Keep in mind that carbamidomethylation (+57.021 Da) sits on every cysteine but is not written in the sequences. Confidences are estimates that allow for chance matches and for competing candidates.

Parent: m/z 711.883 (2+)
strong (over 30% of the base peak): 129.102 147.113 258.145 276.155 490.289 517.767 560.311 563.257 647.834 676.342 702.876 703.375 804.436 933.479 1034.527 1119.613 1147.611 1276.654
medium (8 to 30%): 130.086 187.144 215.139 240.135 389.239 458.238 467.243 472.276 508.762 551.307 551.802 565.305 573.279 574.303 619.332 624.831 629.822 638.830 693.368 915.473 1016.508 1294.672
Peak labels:
  147.113 y1
  276.155 y2
  389.239 y3
  490.289 y4
  619.332 y5
  563.257 b4
  676.342 b5
  804.436 b6
  933.479 b7
  467.243 b7^2
  1034.527 b8
  517.767 b8^2
  1147.611 b9
  1276.654 b10
  638.830 b10^2
  129.102 y1-H2O
  130.086 y1-NH3
  258.145 y2-H2O
  472.276 y4-H2O
  624.831 y10-H2O^2
  915.473 b7-H2O
  458.238 b7-H2O^2
  1016.508 b8-H2O
  508.762 b8-H2O^2
  565.305 b9-H2O^2
  629.822 b10-H2O^2
  1119.613 a9
  702.876 prec-H2O^2
  703.375 prec-NH3^2
  187.144 int. TI-CO
  215.139 int. TI
Hits: {"RYNEIKETIEK": "secure, 99%"}
Mods: none | Chemical formula: C62H103N17O21 | Intensity explained: 85% | Bond coverage: 7 of 10 | Precursor neutral mass: 1421.751 Da

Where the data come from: Sample details: organism: Metallosphaera javensis; material: whole cells; treatment: none (host monoculture). For digestion, trypsin was used. The instrument in this experiment was Orbitrap Exploris 480; ions were fragmented by HCD.